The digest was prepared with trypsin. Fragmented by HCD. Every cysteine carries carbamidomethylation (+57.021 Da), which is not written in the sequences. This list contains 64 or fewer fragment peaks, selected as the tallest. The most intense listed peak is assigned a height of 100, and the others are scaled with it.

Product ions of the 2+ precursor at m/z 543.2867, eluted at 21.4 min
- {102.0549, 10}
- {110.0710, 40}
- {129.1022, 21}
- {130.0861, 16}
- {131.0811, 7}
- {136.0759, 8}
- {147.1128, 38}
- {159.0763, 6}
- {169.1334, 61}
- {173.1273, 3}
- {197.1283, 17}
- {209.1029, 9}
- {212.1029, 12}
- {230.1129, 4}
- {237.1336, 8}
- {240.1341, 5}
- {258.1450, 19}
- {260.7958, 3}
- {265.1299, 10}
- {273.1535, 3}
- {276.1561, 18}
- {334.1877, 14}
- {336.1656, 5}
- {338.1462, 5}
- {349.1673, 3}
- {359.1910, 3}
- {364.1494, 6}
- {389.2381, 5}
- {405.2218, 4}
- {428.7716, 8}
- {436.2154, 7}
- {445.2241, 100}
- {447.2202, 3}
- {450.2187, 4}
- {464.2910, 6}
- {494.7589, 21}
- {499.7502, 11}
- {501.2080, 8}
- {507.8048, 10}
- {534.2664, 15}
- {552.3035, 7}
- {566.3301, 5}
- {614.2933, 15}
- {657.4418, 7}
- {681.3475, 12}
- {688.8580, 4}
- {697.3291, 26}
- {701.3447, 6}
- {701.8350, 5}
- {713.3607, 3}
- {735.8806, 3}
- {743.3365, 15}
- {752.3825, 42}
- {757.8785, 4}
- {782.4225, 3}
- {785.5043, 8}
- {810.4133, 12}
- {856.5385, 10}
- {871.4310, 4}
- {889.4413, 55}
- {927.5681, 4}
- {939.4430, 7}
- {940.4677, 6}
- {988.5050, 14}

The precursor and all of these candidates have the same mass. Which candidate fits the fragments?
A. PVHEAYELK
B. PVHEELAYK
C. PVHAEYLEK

Answer: C

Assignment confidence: 0.99
Ion assignments: 102.0549 -> E immonium; 110.0710 -> H immonium; 129.1022 -> y1-H2O; 130.0861 -> y1-NH3; 136.0759 -> Y immonium; 147.1128 -> y1; 169.1334 -> a2; 197.1283 -> b2; 209.1029 -> internal-HA; 237.1336 -> internal-VH; 258.1450 -> y2-H2O; 276.1561 -> y2; 334.1877 -> b3; 338.1462 -> internal-HAE; 349.1673 -> b6(2+); 364.1494 -> internal-AEY; 389.2381 -> y3; 405.2218 -> b4; 436.2154 -> y7-H2O(2+); 445.2241 -> y7(2+); 494.7589 -> y8(2+); 501.2080 -> internal-HAEY; 534.2664 -> b5; 552.3035 -> y4; 681.3475 -> y5; 697.3291 -> b6; 752.3825 -> y6; 782.4225 -> a7; 810.4133 -> b7; 871.4310 -> y7-H2O; 889.4413 -> y7; 988.5050 -> y8